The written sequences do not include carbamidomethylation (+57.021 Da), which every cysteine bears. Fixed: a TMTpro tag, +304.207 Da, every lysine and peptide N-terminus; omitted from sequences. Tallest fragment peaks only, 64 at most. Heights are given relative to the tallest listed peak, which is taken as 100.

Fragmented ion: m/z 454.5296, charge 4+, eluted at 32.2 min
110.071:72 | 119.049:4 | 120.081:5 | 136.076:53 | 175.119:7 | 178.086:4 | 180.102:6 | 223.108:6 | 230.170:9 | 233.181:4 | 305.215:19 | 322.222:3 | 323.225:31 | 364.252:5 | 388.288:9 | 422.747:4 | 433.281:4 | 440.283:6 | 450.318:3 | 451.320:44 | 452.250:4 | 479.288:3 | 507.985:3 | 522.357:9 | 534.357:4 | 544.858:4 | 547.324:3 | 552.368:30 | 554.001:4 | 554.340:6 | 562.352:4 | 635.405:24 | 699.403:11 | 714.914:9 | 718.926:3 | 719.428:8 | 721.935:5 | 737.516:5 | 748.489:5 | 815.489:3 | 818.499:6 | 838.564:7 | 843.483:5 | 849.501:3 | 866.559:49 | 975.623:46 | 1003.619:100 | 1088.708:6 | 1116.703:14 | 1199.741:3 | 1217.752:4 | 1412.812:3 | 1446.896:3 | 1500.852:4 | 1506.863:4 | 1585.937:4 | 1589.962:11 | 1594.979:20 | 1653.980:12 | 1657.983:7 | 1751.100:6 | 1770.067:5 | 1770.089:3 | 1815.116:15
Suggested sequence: KEHLM[+15.9949]TK
Assignment confidence: confident
Mods: oxidation on M5; Chemical formula: C62[13C]21H142N14[15N]6O21S; Theoretical neutral mass: 1814.0906 Da; Error: -0.7 ppm; Matched intensity: 56%; Bonds covered: 6 of 6; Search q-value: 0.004; Stretches of unproven order: none
Peak identities:
- 451.32: y1
- 552.37: y2
- 699.40: y3
- 737.52: b1
- 866.56: b2
- 1003.62: b3
- 1116.70: b4
- 534.36: y2-H2O
- 635.41: y3-CH4SO
- 748.49: y4-CH4SO
- 1199.74: b5-CH4SO
- 838.56: a2
- 975.62: a3
- 1088.71: a4
- 110.07: H immonium
- 305.22: cleaved tag

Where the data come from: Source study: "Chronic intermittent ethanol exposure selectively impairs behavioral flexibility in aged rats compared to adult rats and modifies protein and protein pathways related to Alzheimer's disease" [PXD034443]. Taxonomy: Rattus norvegicus. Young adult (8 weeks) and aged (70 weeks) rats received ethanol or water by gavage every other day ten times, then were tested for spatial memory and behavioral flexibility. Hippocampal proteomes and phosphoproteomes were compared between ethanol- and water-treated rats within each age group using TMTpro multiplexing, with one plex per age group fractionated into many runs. Recorded for this sample: material: hippocampus; time: young adult (8 weeks old at start); tmt mix: ethanol gavage and water gavage rats; fraction: 12. For digestion, trypsin was used. Analysis was carried out on Q Exactive HF.